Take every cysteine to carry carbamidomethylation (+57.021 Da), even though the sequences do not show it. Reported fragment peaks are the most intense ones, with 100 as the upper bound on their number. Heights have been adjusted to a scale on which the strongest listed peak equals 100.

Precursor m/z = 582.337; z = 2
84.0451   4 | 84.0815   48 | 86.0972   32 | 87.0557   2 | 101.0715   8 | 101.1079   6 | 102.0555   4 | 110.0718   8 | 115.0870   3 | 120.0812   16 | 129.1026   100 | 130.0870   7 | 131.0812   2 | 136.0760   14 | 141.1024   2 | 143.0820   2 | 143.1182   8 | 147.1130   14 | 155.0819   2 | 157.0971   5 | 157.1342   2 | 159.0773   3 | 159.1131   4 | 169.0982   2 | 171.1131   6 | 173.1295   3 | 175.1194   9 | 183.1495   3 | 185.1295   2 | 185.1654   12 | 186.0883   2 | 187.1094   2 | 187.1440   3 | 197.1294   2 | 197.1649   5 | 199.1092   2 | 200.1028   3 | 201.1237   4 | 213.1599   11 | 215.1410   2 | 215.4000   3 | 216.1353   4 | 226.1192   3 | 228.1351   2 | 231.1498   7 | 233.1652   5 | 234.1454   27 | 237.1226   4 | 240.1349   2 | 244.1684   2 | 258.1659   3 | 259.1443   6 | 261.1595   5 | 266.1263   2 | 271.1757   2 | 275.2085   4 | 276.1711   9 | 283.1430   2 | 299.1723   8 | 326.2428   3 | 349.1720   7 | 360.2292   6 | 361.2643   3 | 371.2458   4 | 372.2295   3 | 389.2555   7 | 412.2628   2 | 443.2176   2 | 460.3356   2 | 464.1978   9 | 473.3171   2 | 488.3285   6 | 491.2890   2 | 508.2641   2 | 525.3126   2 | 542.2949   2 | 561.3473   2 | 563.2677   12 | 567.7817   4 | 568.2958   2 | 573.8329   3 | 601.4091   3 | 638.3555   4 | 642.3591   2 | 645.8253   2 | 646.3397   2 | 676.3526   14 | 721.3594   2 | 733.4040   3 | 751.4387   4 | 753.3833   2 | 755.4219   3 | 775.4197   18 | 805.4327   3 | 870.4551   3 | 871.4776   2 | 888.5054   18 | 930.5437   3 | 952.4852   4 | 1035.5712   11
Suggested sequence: KFIVIVDDSK - 99%
Chemical formula: C54H90N12O16 | Monoisotopic mass: 1162.6598 Da | Intensity explained: 60% | Backbone bonds with an ion: 9 of 9 | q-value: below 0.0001 | From protein: ribose-5-phosphate isomerase (RPI, D8LDV8) | Position in protein: 118-127 | Neutral mass: 1162.659 Da
Matched peaks: {"84.0815": "K-NH3 immonium", "86.0972": "L/I immonium", "101.1079": "a1", "120.0812": "F immonium", "129.1026": "y1-H2O", "130.0870": "y1-NH3", "147.1130": "y1", "216.1353": "y2-H2O", "234.1454": "y2", "259.1443": "b2-NH3", "276.1711": "b2", "326.2428": "internal IVI", "349.1720": "y3", "360.2292": "internal FIV", "361.2643": "a3", "371.2458": "b3-H2O", "372.2295": "b3-NH3", "389.2555": "b3", "443.2176": "internal IVDD", "464.1978": "y4", "488.3285": "b4", "563.2677": "y5", "601.4091": "b5", "676.3526": "y6", "775.4197": "y7", "871.4776": "y8-NH3", "888.5054": "y8", "1035.5712": "y9"}

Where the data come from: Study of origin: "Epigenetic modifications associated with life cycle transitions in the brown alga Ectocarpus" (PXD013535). The sample was taken from Ectocarpus siliculosus. The sample was digested using trypsin. Fragment spectra were generated by HCD and measured on Q Exactive HF-X.